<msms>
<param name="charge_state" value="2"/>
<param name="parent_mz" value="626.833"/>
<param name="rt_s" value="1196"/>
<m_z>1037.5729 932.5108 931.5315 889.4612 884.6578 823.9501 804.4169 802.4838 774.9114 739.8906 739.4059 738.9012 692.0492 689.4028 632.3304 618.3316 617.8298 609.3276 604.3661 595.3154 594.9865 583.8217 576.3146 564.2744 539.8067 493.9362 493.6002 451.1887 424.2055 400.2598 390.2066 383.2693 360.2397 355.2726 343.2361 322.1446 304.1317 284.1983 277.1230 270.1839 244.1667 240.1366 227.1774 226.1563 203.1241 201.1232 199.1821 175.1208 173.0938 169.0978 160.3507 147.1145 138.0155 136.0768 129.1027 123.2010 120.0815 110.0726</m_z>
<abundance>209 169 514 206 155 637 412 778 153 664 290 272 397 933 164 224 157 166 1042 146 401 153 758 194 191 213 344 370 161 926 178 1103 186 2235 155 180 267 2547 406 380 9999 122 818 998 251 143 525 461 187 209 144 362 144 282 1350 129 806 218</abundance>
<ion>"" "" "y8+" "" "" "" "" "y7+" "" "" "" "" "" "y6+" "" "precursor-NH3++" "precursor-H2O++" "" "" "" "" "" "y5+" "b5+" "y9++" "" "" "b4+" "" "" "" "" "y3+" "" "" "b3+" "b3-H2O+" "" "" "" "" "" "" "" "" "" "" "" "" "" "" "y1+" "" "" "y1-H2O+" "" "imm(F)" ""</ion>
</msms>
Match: SSFELLSEGRK - 0.99
Modifications: none
Molecular formula: C54H89N15O19
Calculated mass: 1251.6459 Da
Bonds covered: 7 of 10
Source protein: Electron transfer flavoprotein subunit alpha (DEACI_0460, A0A8S0WVS4)
Taxon: Acididesulfobacillus acetoxydans
Observed mass: 1251.651 Da
Order not shown by the fragments: S7-E8, G9-R10

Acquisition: The sample is from Acididesulfobacillus acetoxydans. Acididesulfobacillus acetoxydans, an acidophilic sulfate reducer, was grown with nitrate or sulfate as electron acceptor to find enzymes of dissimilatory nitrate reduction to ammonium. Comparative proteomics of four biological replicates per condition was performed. Sample details: strain: DSM 29876; material: cells; medium: anoxic basal medium with glycerol and yeast extract; time: mid-exponential phase; treatment: sulfate as electron acceptor (20 mM sulfate). Enzyme used for proteolysis: trypsin. MS instrument: Orbitrap Exploris 480 | fragmentation: HCD.